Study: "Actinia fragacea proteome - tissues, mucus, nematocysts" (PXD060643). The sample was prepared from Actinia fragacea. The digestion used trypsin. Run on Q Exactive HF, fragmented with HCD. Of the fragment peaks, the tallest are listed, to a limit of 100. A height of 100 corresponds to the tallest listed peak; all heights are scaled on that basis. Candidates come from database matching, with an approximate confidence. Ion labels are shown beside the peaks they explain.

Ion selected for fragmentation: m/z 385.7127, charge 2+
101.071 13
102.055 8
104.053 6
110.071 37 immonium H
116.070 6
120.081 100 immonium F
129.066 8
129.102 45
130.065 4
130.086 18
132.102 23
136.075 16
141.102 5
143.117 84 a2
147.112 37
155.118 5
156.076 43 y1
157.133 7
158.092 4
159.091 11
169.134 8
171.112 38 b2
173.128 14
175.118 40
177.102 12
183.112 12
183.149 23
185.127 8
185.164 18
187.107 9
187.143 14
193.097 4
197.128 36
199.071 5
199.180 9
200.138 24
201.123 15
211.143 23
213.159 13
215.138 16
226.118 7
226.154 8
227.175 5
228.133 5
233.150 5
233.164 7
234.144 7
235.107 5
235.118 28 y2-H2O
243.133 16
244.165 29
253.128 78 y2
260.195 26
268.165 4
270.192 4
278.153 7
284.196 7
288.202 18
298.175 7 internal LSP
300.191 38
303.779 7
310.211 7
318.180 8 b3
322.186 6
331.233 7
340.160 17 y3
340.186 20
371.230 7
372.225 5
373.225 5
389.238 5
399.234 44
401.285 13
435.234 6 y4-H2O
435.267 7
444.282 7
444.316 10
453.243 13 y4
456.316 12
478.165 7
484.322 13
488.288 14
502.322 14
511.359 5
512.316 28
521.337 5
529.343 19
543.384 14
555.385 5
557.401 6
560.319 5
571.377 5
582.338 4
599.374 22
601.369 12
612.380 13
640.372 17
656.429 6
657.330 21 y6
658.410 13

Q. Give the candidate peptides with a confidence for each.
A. LGFLSPH - confident

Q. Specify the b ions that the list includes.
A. b2 and b3.

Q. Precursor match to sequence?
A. Since the calculated m/z is 385.7134, the error works out to -1.9 ppm.